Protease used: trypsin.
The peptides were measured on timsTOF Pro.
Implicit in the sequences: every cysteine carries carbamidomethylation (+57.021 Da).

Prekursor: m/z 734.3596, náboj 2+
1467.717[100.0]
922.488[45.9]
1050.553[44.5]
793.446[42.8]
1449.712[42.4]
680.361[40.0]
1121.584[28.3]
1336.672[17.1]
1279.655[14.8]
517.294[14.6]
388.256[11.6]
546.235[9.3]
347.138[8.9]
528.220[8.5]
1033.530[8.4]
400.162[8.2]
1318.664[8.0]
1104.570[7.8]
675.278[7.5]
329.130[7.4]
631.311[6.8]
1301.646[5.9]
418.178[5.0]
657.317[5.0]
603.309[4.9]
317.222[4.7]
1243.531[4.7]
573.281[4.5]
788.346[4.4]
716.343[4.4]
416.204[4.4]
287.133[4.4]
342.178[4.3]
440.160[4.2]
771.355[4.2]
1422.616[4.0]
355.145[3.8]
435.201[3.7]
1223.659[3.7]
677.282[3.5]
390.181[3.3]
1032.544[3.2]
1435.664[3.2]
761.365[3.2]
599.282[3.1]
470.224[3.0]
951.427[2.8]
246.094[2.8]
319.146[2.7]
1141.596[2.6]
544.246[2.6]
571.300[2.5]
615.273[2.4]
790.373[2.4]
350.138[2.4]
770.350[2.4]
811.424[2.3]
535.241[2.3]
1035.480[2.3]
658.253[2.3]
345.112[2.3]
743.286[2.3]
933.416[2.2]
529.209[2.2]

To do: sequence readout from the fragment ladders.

The precursor at m/z 734.3596 with charge 2+ has a neutral mass of 1466.705 Da.

y-ion series, C-terminus onward, starting at 19.018 (water plus a proton):
y(n) 317.222: +298.204 = an unresolved gap
y(n) 388.256: +71.034 = A
y(n) 517.294: +129.038 = E
y(n) 680.361: +163.067 = Y
y(n) 793.446: +113.085 = L/I
y(n) 922.488: +129.042 = E
y(n) 1050.553: +128.065 = Q
y(n) 1121.584: +71.031 = A
y(n) 1279.655: +158.071 = a gap (could be A + S, or G + T, in either order)
y(n) 1336.672: +57.017 = G
MH+ minus the last y ion: 131.04 = M

The b series goes from the N-terminus, and its starting value is a proton (1.007):
b(n) 246.094: +245.087 = a gap (could be M + N, in either order)
b(n) 347.138: +101.044 = T
b(n) 418.178: +71.040 = A
b(n) 546.235: +128.057 = Q
b(n) 675.278: +129.043 = E
b(n) 951.427: +276.149 = a gap (could be L/I + Y, in either order)

Across the two ladders, b 246.094 to the complement of y 1279.655: 57.03 = G

Partial sequence: MGGTAQELYEA{298.204}. Any L could be I.

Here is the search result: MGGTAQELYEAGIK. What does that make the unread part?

GIK weighs 298.200, for the gap of 298.204.
The whole peptide comes to 1466.708 Da, against 1466.705 measured.

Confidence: 0.99
Labelled peaks:
246.094	b3
287.133	internal GGTA
317.222	y3
319.146	a4
329.130	b4-H2O
347.138	b4
388.256	y4
390.181	a5
400.162	b5-H2O
418.178	b5
517.294	y5
528.220	b6-H2O
529.209	b6-NH3
535.241	internal ELYE
546.235	b6
603.309	y11-NH3++
658.253	b7-NH3
675.278	b7
680.361	y6
770.350	b8-H2O
793.446	y7
922.488	y8
933.416	b9-H2O
951.427	b9
1032.544	y9-H2O
1033.530	y9-NH3
1050.553	y9
1104.570	y10-NH3
1121.584	y10
1279.655	y12
1318.664	y13-H2O
1336.672	y13
1467.717	prec